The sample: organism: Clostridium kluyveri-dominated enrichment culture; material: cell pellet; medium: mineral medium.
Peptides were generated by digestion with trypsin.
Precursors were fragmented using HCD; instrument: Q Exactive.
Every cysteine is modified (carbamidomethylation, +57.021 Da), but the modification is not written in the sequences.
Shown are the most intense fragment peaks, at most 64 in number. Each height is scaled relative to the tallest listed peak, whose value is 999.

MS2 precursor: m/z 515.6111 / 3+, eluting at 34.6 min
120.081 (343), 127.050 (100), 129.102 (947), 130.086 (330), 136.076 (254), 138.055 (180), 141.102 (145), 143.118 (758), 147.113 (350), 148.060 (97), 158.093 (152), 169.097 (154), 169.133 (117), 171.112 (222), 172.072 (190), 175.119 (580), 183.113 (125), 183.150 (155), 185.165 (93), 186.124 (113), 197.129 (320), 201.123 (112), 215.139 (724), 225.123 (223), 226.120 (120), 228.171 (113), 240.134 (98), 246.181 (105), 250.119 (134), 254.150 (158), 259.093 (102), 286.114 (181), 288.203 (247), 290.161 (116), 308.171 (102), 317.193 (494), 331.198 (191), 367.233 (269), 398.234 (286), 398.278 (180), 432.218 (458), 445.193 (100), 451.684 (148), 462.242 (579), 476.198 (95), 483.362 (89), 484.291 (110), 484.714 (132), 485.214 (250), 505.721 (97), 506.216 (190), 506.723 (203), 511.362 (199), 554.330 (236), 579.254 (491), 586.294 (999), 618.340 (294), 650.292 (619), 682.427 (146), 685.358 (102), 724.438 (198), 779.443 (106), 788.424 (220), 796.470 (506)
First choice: KVAVIGGGNVAM[+15.9949]DAAR, 99%
Chemical formula: C64H113N21O21S
Calculated monoisotopic mass: 1543.8141 Da
Precursor error: -1.7 ppm
Backbone bonds with an ion: 10 of 15
Observed mass: 1543.811 Da
Stretches of unproven order: K1-V2, A3-V4
Ions assigned:
y6-CH4SO+ 586.294
y6+ 650.292
y1+ 175.119
b9+ 796.470
y3+ 317.193
y5+ 579.254
y4+ 432.218
b5+ 511.362
internal-GGG 172.072
internal-GGGN 286.114
b4+ 398.278
y1-NH3+ 158.093
b8+ 682.427
b3-H2O++ 141.102
b2+ 228.171
b9-NH3+ 779.443